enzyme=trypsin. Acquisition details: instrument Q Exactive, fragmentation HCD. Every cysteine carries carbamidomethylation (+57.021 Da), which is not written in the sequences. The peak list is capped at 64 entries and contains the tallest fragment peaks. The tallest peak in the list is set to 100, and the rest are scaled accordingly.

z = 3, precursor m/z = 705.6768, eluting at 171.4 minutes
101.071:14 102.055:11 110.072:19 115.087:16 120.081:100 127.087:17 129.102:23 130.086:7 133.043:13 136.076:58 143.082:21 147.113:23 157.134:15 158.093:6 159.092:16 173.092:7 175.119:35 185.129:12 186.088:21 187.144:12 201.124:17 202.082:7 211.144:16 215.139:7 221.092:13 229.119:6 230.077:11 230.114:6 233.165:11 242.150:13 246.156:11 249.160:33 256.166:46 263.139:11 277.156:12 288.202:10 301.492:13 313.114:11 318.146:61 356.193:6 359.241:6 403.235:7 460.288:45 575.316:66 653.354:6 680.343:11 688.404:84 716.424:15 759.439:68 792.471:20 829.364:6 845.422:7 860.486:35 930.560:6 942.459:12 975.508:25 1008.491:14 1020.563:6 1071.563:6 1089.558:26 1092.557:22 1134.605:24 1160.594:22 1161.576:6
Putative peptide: AALFSSCFAANDTALDTLAR
Chance of being right: 99%
Elemental formula: C91H143N25O31S | Explained intensity: 57% | Backbone bonds with an ion: 14 of 19 | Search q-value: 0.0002 | Protein match: 5-aminolevulinate synthase, erythroid-specific, mitochondrial (ALAS2, P18080) | Precursor neutral mass: 2114.009 Da | Order not shown by the fragments: S5-A9
Fragment ions:
* 115.087 = a2
* 120.081 = imm F
* 133.043 = imm C(cam)
* 143.082 = b2
* 157.134 = int. AL-CO
* 158.093 = y1-NH3
* 173.092 = int. TA
* 175.119 = y1
* 185.129 = int. AL
* 186.088 = int. AN
* 187.144 = int. TL-CO
* 201.124 = int. LD-CO
* 202.082 = int. ND-CO
* 215.139 = int. TL
* 229.119 = int. LD
* 230.077 = int. ND
* 246.156 = y2
* 256.166 = b3
* 359.241 = y3
* 403.235 = b4
* 460.288 = y4
* 575.316 = y5
* 688.404 = y6
* 759.439 = y7
* 860.486 = y8
* 975.508 = y9
* 1089.558 = y10
* 1160.594 = y11